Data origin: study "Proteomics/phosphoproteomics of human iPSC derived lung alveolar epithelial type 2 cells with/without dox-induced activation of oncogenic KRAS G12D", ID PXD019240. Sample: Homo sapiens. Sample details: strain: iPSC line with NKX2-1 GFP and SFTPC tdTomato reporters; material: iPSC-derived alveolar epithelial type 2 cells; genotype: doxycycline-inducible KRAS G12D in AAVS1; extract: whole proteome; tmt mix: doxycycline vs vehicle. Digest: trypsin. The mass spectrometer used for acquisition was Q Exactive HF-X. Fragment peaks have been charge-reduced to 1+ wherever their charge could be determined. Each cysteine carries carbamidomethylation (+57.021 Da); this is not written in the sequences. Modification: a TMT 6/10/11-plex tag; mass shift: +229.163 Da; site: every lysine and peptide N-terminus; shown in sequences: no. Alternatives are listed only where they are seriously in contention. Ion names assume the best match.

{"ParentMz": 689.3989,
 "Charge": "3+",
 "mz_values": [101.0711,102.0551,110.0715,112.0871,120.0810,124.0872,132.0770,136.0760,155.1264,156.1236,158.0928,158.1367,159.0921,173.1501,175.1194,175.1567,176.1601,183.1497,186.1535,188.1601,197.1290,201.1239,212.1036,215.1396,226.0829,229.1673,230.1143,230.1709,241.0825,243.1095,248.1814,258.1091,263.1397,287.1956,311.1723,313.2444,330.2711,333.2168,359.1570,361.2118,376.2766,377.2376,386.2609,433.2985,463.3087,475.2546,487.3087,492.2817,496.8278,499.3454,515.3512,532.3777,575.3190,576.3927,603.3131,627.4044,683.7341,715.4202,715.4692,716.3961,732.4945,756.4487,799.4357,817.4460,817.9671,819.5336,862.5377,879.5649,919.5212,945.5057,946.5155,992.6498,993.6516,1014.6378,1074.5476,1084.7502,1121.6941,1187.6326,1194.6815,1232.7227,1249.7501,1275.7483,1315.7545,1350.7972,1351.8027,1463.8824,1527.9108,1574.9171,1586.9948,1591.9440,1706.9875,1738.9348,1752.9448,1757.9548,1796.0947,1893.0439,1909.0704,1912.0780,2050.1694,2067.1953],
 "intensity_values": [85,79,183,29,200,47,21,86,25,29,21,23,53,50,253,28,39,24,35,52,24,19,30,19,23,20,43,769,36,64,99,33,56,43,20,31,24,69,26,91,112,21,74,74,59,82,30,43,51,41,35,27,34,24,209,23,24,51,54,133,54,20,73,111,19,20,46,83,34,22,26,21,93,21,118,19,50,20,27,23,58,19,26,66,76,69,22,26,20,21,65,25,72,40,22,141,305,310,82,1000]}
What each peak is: 175.1194 = y1, 532.3777 = y2, 732.4945 = y4, 879.5649 = y5, 992.6498 = y6, 496.8278 = y6++, 1121.6941 = y7, 1249.7501 = y8, 1350.7972 = y9, 1463.8824 = y10, 1591.9440 = y11, 361.2118 = b1, 475.2546 = b2, 603.3131 = b3, 716.3961 = b4, 817.4460 = b5, 945.5057 = b6, 1074.5476 = b7, 1187.6326 = b8, 158.0928 = y1-NH3, 515.3512 = y2-NH3, 715.4692 = y4-NH3, 862.5377 = y5-NH3, 1232.7227 = y8-NH3, 1574.9171 = y11-NH3, 799.4357 = b5-H2O, 333.2168 = a1, 575.3190 = a3, 359.1570 = internal-TQE, 101.0711 = Imm-Q, 102.0551 = Imm-E, 112.0871 = Imm-R-NH3, 120.0810 = Imm-F, 230.1709 = intact tag, 946.5155 = b6 iso1, 1351.8027 = y9 iso1
Possible sequences:
#1 MNQLTQELFSLKR (prob. 99%)
Elemental formula: C86[13C]8H158N22[15N]2O25S; Error: -0.5 ppm; Bonds covered: 11 of 12; Observed mass: 2065.175 Da